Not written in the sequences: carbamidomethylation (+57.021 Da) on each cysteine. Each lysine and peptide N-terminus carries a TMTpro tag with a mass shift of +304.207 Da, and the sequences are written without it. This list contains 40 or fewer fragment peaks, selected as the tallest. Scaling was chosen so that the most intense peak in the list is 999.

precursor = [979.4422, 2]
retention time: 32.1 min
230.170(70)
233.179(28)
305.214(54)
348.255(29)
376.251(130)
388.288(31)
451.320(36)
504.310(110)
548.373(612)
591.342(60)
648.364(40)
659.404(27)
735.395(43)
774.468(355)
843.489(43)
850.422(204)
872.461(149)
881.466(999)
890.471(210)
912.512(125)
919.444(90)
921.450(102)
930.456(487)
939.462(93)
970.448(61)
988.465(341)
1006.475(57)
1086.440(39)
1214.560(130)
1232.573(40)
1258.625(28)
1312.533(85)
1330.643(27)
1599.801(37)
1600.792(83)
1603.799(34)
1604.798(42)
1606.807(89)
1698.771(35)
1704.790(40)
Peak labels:
451.320 → y1
548.373 → y2
774.468 → y4
376.251 → b1
504.310 → b2
591.342 → b3
648.364 → b4
735.395 → b5
850.422 → b6
659.404 → y3-H2O
843.489 → y5-H3PO4
919.444 → b7-H3PO4
1086.440 → b8-H3PO4
1312.533 → b10-H3PO4
348.255 → a1
930.456 → precursor-H3PO4^2+
305.214 → cleaved tag
Putative IDs: {"AQSGSDS[Phospho]S[Phospho]PEPK": "99%"}
Modified residues: phosphorylation on S7 and phosphorylation on S8
Formula: C63[13C]14H128N16[15N]4O34P2
Mass error: -1.5 ppm
Backbone bonds with an ion: 9 of 11
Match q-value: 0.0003
Organism: Homo sapiens
Order not shown by the fragments: P9-E10

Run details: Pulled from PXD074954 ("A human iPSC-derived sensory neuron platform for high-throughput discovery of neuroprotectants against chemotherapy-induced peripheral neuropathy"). Material from Homo sapiens was analysed. SDS lysis, reduction/alkylation, methanol/chloroform precipitation, Lys-C/trypsin digestion, Fe-NTA phosphopeptide enrichment, TMTpro 18plex labelling, high-pH reversed-phase fractionation into 24 fractions, LC-MS/MS on Orbitrap Ascend. Sample conditions: run type: fraction series; extract: Fe-NTA phosphopeptide enrichment; fraction: 9. For digestion, trypsin was used. Spectra were acquired by HCD fragmentation; the instrument was Orbitrap Ascend.